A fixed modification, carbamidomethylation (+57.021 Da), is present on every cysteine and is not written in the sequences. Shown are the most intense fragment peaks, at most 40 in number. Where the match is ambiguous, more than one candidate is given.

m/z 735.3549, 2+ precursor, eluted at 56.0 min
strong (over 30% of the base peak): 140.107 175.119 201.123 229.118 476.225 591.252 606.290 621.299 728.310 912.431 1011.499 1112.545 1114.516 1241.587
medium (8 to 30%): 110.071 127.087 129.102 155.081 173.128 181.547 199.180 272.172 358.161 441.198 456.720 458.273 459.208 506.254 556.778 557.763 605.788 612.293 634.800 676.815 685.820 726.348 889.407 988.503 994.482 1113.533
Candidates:
- VEETVK[Propionyl]HDWDR (strong)
Calculated mass: 1468.6947 Da; Bonds covered: 9 of 10; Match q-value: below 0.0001; Residues whose order the peaks leave open: W9-D10
Peak identities:
immonium H	110.071
y1	175.119
a2	201.123
b2	229.118
b3	358.161
b4-H2O	441.198
y6²⁺	456.720
b4	459.208
y3	476.225
y7²⁺	506.254
y8²⁺	556.778
y4	591.252
y9-H2O²⁺	612.293
y9²⁺	621.299
y10-H2O²⁺	676.815
y10²⁺	685.820
p-H2O²⁺	726.348
y5	728.310
y6	912.431
b8	994.482
y7	1011.499
y8	1112.545
y9	1241.587

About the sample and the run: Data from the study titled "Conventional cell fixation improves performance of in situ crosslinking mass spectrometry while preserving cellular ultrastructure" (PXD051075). Species in the dataset: Escherichia coli and Homo sapiens. Sample details: strain: A549; material: cells; treatment: no fixation; dose: 1 mM labeling reagent; time: 30 min labeling; medium: Ham's F-12K with 10% FBS. The proteins underwent trypsin digestion. For these measurements the instrument was Orbitrap Eclipse and fragmentation was done by HCD.